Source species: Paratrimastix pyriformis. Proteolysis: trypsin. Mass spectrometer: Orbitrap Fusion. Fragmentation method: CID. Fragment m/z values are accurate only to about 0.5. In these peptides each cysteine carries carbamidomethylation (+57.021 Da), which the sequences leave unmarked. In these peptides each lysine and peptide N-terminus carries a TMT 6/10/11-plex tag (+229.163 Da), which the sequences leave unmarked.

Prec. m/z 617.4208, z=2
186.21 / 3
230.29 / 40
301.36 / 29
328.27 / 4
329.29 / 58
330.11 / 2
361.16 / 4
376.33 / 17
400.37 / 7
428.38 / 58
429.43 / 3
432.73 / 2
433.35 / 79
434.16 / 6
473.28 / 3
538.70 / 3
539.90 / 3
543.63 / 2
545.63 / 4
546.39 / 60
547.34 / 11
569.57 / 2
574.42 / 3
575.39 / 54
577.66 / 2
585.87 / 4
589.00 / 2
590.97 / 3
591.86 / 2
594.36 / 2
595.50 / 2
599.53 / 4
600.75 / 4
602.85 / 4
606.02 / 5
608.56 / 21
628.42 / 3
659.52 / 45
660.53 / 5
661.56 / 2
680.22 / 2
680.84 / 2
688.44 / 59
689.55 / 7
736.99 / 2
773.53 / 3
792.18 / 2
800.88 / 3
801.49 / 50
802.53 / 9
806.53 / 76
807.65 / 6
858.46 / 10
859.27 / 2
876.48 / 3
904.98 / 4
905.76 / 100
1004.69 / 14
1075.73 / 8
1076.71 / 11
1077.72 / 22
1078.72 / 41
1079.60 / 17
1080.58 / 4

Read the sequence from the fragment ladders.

Precursor (2+) at m/z 617.4208: neutral mass 1232.827 Da.

We read the y series from the C-terminus, starting from water plus a proton (19.018):
y1 376.33: +357.31 = K(+229.16)
y2 433.35: +57.02 = G
y3 546.39: +113.04 = L/I
y4 659.52: +113.13 = L/I
y5 806.53: +147.01 = F
y6 905.76: +99.23 = V
Last y -> MH+ (whole peptide): 328.07 = V with the terminal +229.16

b-ion series, N-terminus onward, starting at 1.007 (a proton):
b1 329.29: +328.28 = V with the terminal +229.16
b2 428.38: +99.09 = V
b3 575.39: +147.01 = F
b4 688.44: +113.05 = L/I
b5 801.49: +113.05 = L/I
b6 858.46: +56.97 = G
Taking water and the last b ion from MH+ leaves 357.36 = K(+229.16)

VVFLLGK is the matched peptide, and its calculated mass is 1232.826 Da. Note that the steps do not separate L from I.

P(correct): 0.99
Peak assignments:
- a1, 301.36
- b1, 329.29
- y1, 376.33
- a2, 400.37
- b2, 428.38
- b2 M+1, 429.43
- y2, 433.35
- y2 M+1, 434.16
- y3, 546.39
- b3, 575.39
- precursor-H2O++, 608.56
- y4, 659.52
- b4, 688.44
- b4 M+1, 689.55
- a5, 773.53
- b5, 801.49
- b5 M+1, 802.53
- y5, 806.53
- y5 M+1, 807.65
- b6, 858.46
- b6 M+1, 859.27
- y6, 905.76